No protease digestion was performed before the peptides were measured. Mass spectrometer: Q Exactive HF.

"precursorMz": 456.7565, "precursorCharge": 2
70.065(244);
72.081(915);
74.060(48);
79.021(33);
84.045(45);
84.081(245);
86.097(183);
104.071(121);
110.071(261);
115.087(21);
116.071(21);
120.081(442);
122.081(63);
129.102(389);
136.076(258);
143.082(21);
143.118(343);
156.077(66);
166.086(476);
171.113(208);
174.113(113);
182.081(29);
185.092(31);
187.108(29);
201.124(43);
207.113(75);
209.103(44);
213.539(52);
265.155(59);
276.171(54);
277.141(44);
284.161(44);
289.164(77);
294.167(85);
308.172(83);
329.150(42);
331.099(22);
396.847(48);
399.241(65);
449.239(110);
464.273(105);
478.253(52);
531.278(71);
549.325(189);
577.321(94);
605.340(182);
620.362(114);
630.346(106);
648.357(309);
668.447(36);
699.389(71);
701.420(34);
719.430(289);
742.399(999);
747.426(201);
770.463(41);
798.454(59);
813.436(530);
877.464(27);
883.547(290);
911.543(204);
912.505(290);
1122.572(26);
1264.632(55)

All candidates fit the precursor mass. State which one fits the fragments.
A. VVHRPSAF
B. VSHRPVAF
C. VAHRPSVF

Candidate C.

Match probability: 99%
Peaks accounted for: {"70.065": "imm(P)", "72.081": "imm(V)", "110.071": "imm(H)", "120.081": "imm(F)", "143.118": "a2", "166.086": "y1", "171.113": "b2", "185.092": "internal PS", "187.108": "internal SV", "209.103": "internal AH", "265.155": "y2", "284.161": "internal PSV", "294.167": "y5-H2O²⁺", "308.172": "b3", "449.239": "y4", "464.273": "b4", "478.253": "internal HRPS", "605.340": "y5", "620.362": "a6", "630.346": "b6-H2O", "648.357": "b6", "719.430": "a7", "742.399": "y6", "747.426": "b7", "813.436": "y7", "912.505": "precursor"}